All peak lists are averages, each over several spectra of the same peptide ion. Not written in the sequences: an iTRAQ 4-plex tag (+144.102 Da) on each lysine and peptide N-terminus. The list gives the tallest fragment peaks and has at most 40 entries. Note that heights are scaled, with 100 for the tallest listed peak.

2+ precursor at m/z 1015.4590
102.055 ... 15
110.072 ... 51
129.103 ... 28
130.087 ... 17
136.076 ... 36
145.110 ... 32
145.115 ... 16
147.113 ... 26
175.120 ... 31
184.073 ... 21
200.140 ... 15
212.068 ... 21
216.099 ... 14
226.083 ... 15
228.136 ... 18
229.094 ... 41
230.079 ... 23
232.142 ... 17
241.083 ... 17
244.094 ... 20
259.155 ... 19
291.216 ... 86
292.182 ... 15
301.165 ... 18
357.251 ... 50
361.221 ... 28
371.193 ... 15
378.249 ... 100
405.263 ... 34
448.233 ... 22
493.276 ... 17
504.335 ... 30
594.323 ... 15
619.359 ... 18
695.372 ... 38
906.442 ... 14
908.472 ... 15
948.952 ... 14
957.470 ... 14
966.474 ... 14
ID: SS[Phospho]FSNNNFNVTTDSK
Posterior probability: 0.75
Other possibilities: SSFS[Phospho]NNNFNVTTDSK [0.15]; S[Phospho]SFSNNNFNVTTDSK [0.10]
The fragments leave the site open.
Fragment matches (best match):
y1+: 291.216
y2+: 378.249
y3+: 493.276
y4+: 594.323
y5+: 695.372
b1+: 232.142
y2-NH3+: 361.221
b2-H3PO4+: 301.165
b3-H3PO4+: 448.233
precursor-H3PO4++: 966.474
whole tag: 145.110

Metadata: Sample species: Plasmodium falciparum. Dissociation method: HCD.